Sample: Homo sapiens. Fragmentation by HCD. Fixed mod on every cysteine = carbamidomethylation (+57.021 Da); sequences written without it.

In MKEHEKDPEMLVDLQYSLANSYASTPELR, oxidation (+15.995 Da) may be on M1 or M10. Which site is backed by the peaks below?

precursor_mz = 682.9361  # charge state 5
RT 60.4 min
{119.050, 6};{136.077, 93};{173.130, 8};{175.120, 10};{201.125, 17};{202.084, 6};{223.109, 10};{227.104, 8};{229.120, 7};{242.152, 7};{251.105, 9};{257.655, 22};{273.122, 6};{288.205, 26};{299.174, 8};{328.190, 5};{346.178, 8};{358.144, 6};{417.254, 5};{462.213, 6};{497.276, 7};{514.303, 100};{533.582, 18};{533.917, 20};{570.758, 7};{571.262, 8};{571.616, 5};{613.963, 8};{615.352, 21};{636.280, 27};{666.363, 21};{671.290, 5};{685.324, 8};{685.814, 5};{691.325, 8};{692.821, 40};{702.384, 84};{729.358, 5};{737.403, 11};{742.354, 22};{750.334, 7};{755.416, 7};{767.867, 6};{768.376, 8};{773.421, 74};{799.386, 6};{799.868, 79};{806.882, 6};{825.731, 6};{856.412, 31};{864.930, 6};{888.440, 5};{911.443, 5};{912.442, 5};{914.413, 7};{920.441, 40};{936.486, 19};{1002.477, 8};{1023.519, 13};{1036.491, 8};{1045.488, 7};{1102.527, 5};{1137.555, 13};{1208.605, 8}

What is seen for b9^2+ at 570.758, b6 at 799.386 and b7 at 914.413 fits M1 and does not fit M10. It is on M1, making the peptide M[+15.9949]KEHEKDPEMLVDLQYSLANSYASTPELR.

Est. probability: 99%
Ions assigned: 514.303: y4; 136.077: imm Y; 702.384: y6; 799.868: b13^2+; 773.421: y7; 920.441: b15^2+; 692.821: b11^2+; 856.412: b14^2+; 636.280: b10^2+; 288.205: y2; 742.354: b12^2+; 257.655: y4^2+; 615.352: y5; 533.917: b13^3+ iso1; 936.486: y8; 533.582: b13^3+; 201.125: int SL; 1023.519: y9; 1137.555: y10; 175.120: y1; 223.109: int YS-28; 251.105: int YS; 299.174: y5-18^2+; 173.130: int SL-28; 1036.491: b17-18^2+; 227.104: int PE; 685.324: int PEMLVD; 1208.605: y11; 613.963: b15^3+; 571.262: b9^2+ iso1; 570.758: b9^2+; 914.413: b7; 229.120: int DL; 755.416: y7-18; 497.276: y4-17; 1045.488: b17^2+; 242.152: int LQ; 202.084: int NS; 825.731: b21^3+; 273.122: int ANS; 799.386: b6; 462.213: b11^3+; 358.144: int PEM; 417.254: y3; 328.190: int LVD; 911.443: b15-18^2+; 671.290: b5